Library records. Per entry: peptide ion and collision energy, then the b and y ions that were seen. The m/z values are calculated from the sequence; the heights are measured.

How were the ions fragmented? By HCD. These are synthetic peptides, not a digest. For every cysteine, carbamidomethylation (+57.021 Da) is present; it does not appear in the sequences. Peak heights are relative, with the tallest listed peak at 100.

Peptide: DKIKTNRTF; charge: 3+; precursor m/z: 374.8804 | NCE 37
<peaks>
166.086 ; intensité 25 = y1
244.129 ; intensité 15 = b2
267.134 ; intensité 6 = y2
357.213 ; intensité 8 = b3
383.714 ; intensité 17 = y6^2+
423.235 ; intensité 21 = y3
440.256 ; intensité 5 = y7^2+
537.278 ; intensité 35 = y4
638.326 ; intensité 100 = y5
766.421 ; intensité 39 = y6
879.505 ; intensité 7 = y7
</peaks>

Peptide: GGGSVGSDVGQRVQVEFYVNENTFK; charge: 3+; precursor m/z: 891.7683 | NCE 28
<peaks>
147.113 ; intensité 10 = y1
172.072 ; intensité 6 = b3
259.104 ; intensité 19 = b4
294.181 ; intensité 6 = y2
358.172 ; intensité 9 = b5
395.229 ; intensité 7 = y3
509.272 ; intensité 10 = y4
617.253 ; intensité 7 = b8
638.314 ; intensité 4 = y5
642.818 ; intensité 7 = b14^2+
692.352 ; intensité 5 = b15^2+
752.357 ; intensité 19 = y6
851.426 ; intensité 18 = y7
886.952 ; intensité 9 = y14^2+
950.981 ; intensité 4 = y15^2+
979.492 ; intensité 27 = y16^2+
1014.489 ; intensité 13 = y8
1029.026 ; intensité 20 = y17^2+
1086.540 ; intensité 25 = y18^2+
1130.056 ; intensité 18 = y19^2+
1156.571 ; intensité 5 = b13
1158.566 ; intensité 100 = y20^2+
1161.557 ; intensité 14 = y9
1208.101 ; intensité 14 = y21^2+
1290.600 ; intensité 14 = y10
1389.668 ; intensité 6 = y11
</peaks>

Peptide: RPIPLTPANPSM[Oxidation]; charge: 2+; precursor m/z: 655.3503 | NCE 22
<peaks>
166.053 ; intensité 15 = y1
253.085 ; intensité 3 = y2
254.161 ; intensité 2 = b2
350.138 ; intensité 85 = y3
367.245 ; intensité 14 = b3
423.763 ; intensité 1 = b8^2+
464.181 ; intensité 9 = y4
480.785 ; intensité 7 = b9^2+
529.311 ; intensité 6 = b10^2+
535.218 ; intensité 1 = y5
572.827 ; intensité 10 = b11^2+
577.382 ; intensité 5 = b5
632.271 ; intensité 27 = y6
678.430 ; intensité 35 = b6
733.319 ; intensité 4 = y7
846.520 ; intensité 13 = b8
943.455 ; intensité 11 = y9
960.562 ; intensité 100 = b9
1056.539 ; intensité 2 = y10
1144.647 ; intensité 16 = b11
</peaks>

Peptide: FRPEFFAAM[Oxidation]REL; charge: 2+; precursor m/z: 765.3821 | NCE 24
<peaks>
304.177 ; intensité 100 = b2
417.246 ; intensité 6 = y3
530.272 ; intensité 35 = b4
613.797 ; intensité 31 = y10^2+
635.313 ; intensité 27 = b10^2+
635.318 ; intensité 27 = y5
677.341 ; intensité 24 = b5
699.835 ; intensité 33 = b11^2+
706.355 ; intensité 4 = y6
824.409 ; intensité 7 = b6
853.424 ; intensité 6 = y7
895.446 ; intensité 9 = b7
966.483 ; intensité 9 = b8
1000.492 ; intensité 18 = y8
1113.519 ; intensité 7 = b9
1226.587 ; intensité 70 = y10
</peaks>

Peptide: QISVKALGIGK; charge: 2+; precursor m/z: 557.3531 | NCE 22
<peaks>
147.113 ; intensité 11 = y1
204.134 ; intensité 34 = y2
242.150 ; intensité 57 = b2
244.166 ; intensité 12 = y5^2+
317.218 ; intensité 3 = y3
329.182 ; intensité 12 = b3
374.240 ; intensité 14 = y4
428.250 ; intensité 7 = b4
436.782 ; intensité 25 = y9^2+
484.300 ; intensité 7 = b10^2+
487.324 ; intensité 7 = y5
493.324 ; intensité 14 = y10^2+
556.345 ; intensité 4 = b5
558.361 ; intensité 25 = y6
627.382 ; intensité 3 = b6
686.456 ; intensité 22 = y7
740.466 ; intensité 5 = b7
785.524 ; intensité 10 = y8
872.556 ; intensité 100 = y9
910.572 ; intensité 12 = b9
967.594 ; intensité 5 = b10
</peaks>

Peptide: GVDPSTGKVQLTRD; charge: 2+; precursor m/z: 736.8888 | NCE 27
<peaks>
134.045 ; intensité 1 = y1
157.097 ; intensité 3 = b2
272.124 ; intensité 4 = b3
290.146 ; intensité 1 = y2
369.177 ; intensité 1 = b4
391.194 ; intensité 2 = y3
504.278 ; intensité 3 = y4
509.288 ; intensité 2 = y9^2+
552.804 ; intensité 2 = y10^2+
592.320 ; intensité 4 = b12^2+
601.330 ; intensité 100 = y11^2+
614.278 ; intensité 1 = b7
632.336 ; intensité 6 = y5
658.844 ; intensité 19 = y12^2+
670.370 ; intensité 5 = b13^2+
731.405 ; intensité 7 = y6
841.441 ; intensité 2 = b9
859.500 ; intensité 2 = y7
916.521 ; intensité 6 = y8
1017.569 ; intensité 3 = y9
1082.584 ; intensité 1 = b11
1104.601 ; intensité 3 = y10
1201.654 ; intensité 6 = y11
1316.680 ; intensité 2 = y12
</peaks>